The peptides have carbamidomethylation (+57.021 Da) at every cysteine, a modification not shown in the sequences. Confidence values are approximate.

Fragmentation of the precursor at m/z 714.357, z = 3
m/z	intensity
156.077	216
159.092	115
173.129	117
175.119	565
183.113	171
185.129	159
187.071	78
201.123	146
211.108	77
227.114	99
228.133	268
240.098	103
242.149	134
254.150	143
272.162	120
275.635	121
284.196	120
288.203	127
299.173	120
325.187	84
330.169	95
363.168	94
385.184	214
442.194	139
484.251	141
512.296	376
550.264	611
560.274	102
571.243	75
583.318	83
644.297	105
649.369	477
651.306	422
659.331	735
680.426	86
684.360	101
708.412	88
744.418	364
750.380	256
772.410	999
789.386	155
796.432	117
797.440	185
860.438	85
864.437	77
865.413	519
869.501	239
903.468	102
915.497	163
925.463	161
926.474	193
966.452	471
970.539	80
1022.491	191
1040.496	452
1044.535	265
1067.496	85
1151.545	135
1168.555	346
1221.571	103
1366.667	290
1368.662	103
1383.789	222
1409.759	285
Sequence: LNAQAYQLATTTDVTPYDR - 0.99
Elemental formula: C93H145N25O33; Intensity explained: 33%; Source protein: LPS-assembly protein LptD (lptD, Q9I5U2); Organism: Pseudomonas aeruginosa; Neutral mass: 2140.049 Da; Order not shown by the fragments: L1-N2, Q4-Q7, L8-A9, P16-D18
Ion assignments: y1 = 175.119, y4 = 550.264, y4++ = 275.635, y5 = 651.306, y6 = 750.380, y7 = 865.413, y8 = 966.452, y9 = 1067.496, y10 = 1168.555, b2 = 228.133, b3 = 299.173, b7 = 789.386, y11-H2O = 1221.571, b2-NH3 = 211.108, b6-NH3 = 644.297, internal QAY = 363.168, internal NAQA = 385.184

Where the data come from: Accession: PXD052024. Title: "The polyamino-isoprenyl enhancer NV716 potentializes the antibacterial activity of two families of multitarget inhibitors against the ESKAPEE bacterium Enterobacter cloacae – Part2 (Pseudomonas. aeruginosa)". Source species: Pseudomonas aeruginosa BWHPSA046. Lysate (1 mg/mL) incubated with CyC32yne 200 µM or DMSO overnight; click reaction with desthiobiotin-PEG3-azide; acetone precipitation; streptavidin enrichment; in-gel trypsin digestion; nanoLC-MS/MS on Q Exactive Plus (HCD). Peptides were produced with trypsin as the protease. Mass spectrometer used: Q Exactive Plus. Note that fragments of known charge are reported as if singly charged.